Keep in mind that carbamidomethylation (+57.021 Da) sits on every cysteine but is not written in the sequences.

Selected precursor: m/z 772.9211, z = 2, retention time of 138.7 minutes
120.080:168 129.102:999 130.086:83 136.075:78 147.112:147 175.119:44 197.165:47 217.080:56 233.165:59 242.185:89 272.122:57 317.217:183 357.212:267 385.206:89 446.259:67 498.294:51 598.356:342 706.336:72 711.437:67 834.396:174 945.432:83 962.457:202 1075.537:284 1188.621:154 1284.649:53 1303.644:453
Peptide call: IKDLLQQMEEGLK
Match confidence: confident, 99%
Modifications: none; Explained intensity: 76%; Bonds covered: 9 of 12; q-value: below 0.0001; Protein: LanC-like protein 2 (Lancl2, Q9JJK2); Species: Mus musculus; Precursor neutral mass: 1543.828 Da
Ions assigned:
129.102	y1-H2O
1303.644	y11
1075.537	y9
357.212	b3
962.457	y8
317.217	y3
834.396	y7
1188.621	y10
147.112	y1
242.185	b2
130.086	y1-NH3
945.432	y8-NH3
706.336	y6
711.437	b6
446.259	y4

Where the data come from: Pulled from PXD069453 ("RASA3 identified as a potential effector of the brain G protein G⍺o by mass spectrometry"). Material from Mus musculus was analysed. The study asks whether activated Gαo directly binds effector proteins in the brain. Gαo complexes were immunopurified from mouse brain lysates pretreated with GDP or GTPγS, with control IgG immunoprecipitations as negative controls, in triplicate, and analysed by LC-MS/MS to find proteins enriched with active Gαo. Sample conditions: material: whole brain lysate immunoprecipitate; treatment: control IgG IP; extract: gel plug in-gel tryptic digest. For digestion, trypsin was used. Which instrument? Q Exactive Plus.